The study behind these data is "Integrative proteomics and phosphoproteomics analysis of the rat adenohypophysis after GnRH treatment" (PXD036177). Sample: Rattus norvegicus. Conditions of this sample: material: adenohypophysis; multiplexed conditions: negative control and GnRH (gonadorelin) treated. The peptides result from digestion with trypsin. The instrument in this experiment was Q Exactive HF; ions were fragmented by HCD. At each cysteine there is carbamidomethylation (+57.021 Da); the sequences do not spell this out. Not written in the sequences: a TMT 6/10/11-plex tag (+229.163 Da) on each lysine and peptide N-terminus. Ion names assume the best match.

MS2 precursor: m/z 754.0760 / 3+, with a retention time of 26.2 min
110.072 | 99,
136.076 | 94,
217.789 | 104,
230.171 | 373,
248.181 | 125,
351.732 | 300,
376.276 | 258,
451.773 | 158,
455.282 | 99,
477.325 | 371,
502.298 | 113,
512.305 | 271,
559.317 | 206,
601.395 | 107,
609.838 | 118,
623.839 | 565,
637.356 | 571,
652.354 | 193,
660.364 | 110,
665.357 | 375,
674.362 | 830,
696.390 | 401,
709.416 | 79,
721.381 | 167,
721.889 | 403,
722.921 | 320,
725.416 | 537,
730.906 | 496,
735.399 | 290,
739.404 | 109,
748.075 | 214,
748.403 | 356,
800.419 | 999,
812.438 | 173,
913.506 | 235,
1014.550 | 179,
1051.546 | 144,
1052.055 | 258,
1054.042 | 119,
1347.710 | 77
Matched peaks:
* 136.076 = immonium Y
* 230.171 = intact tag
* 351.732 = b2^2
* 376.276 = y1
* 451.773 = b4^2
* 477.325 = y2
* 502.298 = b5^2
* 559.317 = b6^2
* 623.839 = b7^2
* 637.356 = y3
* 665.357 = b8-18^2
* 674.362 = b8^2
* 730.906 = b9^2
* 748.075 = precursor-18^3
* 748.403 = precursor-17^3
* 800.419 = y4
* 812.438 = b10^2
* 913.506 = y5
* 1014.550 = y6
* 1347.710 = b8
Peptide matches:
- KDAETNETIYCTK: confident
Modifications: only the fixed ones
Theoretical neutral mass: 2259.2025 Da
Precursor mass error: +1.6 ppm
Backbone bonds with an ion: 10 of 12